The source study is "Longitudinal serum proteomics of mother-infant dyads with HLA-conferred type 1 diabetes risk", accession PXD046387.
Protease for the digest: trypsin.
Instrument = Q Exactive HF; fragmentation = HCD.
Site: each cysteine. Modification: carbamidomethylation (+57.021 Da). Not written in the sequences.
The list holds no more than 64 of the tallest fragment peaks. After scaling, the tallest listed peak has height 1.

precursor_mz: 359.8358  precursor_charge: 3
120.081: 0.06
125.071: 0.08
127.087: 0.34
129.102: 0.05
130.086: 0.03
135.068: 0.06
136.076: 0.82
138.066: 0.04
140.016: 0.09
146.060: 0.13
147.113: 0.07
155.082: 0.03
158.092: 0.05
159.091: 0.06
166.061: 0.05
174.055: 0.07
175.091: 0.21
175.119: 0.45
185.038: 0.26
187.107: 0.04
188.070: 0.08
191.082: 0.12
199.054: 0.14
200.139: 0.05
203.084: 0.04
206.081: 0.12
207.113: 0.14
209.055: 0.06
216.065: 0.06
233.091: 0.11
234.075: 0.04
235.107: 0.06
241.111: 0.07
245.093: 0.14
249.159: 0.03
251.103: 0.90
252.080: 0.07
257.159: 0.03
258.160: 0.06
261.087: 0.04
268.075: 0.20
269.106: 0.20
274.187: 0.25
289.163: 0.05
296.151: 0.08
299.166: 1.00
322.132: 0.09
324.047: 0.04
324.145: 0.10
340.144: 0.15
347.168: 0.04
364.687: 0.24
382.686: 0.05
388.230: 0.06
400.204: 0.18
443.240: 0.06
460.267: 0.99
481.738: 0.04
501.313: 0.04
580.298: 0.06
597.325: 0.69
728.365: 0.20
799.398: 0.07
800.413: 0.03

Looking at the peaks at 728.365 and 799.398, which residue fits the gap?
Subtraction gives 71.033, which matches the residue mass of alanine (A) (71.037).

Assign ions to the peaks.
y1 175.119
y2 274.187
y3 460.267
y4 597.325
y4(2+) 299.166
y5 728.365
y5(2+) 364.687
y6 799.398
y6(2+) 400.204
y7(2+) 481.738
y1-NH3 158.092
y2-NH3 257.159
y3-NH3 443.240
y4-NH3 580.298
b2-H2O 261.087
a2 251.103
int(AM-CO) 175.091
int(AM) 203.084
int(YA-CO) 207.113
int(YA) 235.107
int(MH-CO) 241.111
int(MH) 269.106
int(HW-CO) 296.151
int(HW) 324.145
int(AMH) 340.144
immonium Y 136.076
immonium W 159.091

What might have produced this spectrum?
1) DYAMHWVR, probability 99%

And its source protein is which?
Immunoglobulin heavy variable 3-43D (IGHV3-43D, P0DP04), residues 50 to 57 (shared; other genes: 1).

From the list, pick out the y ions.
y1, y2, y3, y4, y5, y6 and y7.

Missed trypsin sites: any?
No.